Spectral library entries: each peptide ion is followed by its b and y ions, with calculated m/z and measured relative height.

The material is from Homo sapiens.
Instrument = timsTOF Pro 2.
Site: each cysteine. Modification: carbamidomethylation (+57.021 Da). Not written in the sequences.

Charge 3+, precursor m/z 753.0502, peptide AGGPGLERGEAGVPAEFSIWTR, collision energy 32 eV
398.209 10 b9++
453.246 3 b6
462.246 12 y3
462.730 10 b10++
498.249 19 b11++
526.760 27 b12++
553.785 100 y9++
575.330 12 y4
576.294 25 b13++
603.319 10 y10++
624.820 6 b14++
660.339 21 b15++
662.362 11 y5
738.389 6 b8
795.411 8 b9
809.430 19 y6
898.452 8 b19++
902.952 28 y16++
924.453 10 b10
938.473 9 y7
988.005 12 y18++
995.490 7 b11
1009.510 13 y8
1036.532 13 y19++
1052.512 14 b12
1093.553 6 y21++
1106.563 34 y9
1151.580 27 b13
1205.631 3 y10
1262.653 3 y11
1448.713 7 b16

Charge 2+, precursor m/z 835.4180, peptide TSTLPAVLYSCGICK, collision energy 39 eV
290.135 49 b3
307.143 58 y2
403.219 34 b4
477.249 65 y4
500.271 39 b5
637.280 72 y5
724.312 99 y6
887.375 14 y7
1000.459 56 y8
1099.527 100 y9
1170.565 46 y10
1267.617 62 y11

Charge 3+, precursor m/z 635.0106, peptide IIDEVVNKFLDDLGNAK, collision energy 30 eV
342.202 25 b3
389.214 47 y4
471.245 92 b4
502.298 96 y5
617.325 41 y6
617.825 100 y11++
667.359 12 y12++
716.893 62 y13++
732.352 47 y7
781.415 31 y14++
783.425 32 b7
838.928 95 y15++
845.436 56 y8
895.470 48 y16++
992.505 12 y9
1058.588 13 b9
1120.600 12 y10
1234.643 13 y11

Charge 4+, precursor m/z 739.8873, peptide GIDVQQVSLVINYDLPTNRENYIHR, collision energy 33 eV
286.140 24 b3
385.208 21 b4
425.262 8 y3
513.267 8 b5
601.805 17 y9++
641.325 24 b6
650.331 100 y10++
706.873 83 y11++
740.394 24 b7
764.387 83 y12++
827.426 46 b8
845.918 43 y13++
902.940 45 y14++
940.510 25 b9
959.482 56 y15++
1009.016 20 y16++
1039.578 8 b10
1065.558 17 y17++
1109.074 29 y18++
1152.662 8 b11
1158.608 17 y19++
1222.638 8 y20++

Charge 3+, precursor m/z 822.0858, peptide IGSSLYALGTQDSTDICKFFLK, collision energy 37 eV
258.145 28 b3
407.265 31 y3
554.334 69 y4
629.829 45 y10++
801.895 29 y13++
830.406 100 y14++
842.459 67 y6
886.948 12 y15++
922.467 59 y16++
1003.998 81 y17++
1029.496 100 b19++
1060.540 41 y18++
1070.570 13 y8
1104.056 35 y19++
1147.572 61 y20++
1171.618 45 y9
1176.083 43 y21++
1258.650 55 y10
1293.632 48 b13

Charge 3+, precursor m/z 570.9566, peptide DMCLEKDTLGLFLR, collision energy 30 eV
288.203 5 y2
407.105 19 b3
435.271 34 y3
497.204 22 b8++
531.819 19 y9++
548.355 16 y4
596.340 20 y10++
605.377 100 y5
649.232 10 b5
652.882 13 y11++
718.461 19 y6
819.509 4 y7
892.354 20 b7
934.536 20 y8
993.402 4 b8
1062.631 5 y9
1163.507 26 b10
1191.673 13 y10

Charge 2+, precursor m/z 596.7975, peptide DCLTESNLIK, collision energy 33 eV
260.197 61 y2
276.065 39 b2
373.281 100 y3
389.149 36 b3
487.324 84 y4
490.197 92 b4
574.356 74 y5
703.398 34 y6
804.446 87 y7
917.530 67 y8